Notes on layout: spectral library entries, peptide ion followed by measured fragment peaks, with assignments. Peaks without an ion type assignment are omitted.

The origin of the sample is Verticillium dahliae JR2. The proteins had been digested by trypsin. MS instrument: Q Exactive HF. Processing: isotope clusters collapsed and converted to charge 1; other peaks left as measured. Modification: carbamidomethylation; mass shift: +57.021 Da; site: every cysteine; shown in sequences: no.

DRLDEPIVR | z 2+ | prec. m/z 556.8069
86.097 8 imm. L/I
158.093 1 y1-NH3
175.119 12 y1
255.109 6 b2-NH3
257.161 3 y2-NH3
385.221 2 b3
484.325 10 y4
500.248 7 b4
547.803 2 parent-H2O(2+)
613.365 8 y5
629.291 5 b5
726.339 2 b6
728.396 4 y6
839.422 3 b7
841.477 3 y7
910.504 2 a8
938.489 2 b8
997.580 24 y8
1112.608 100 parent
Estimated confidence: 0.99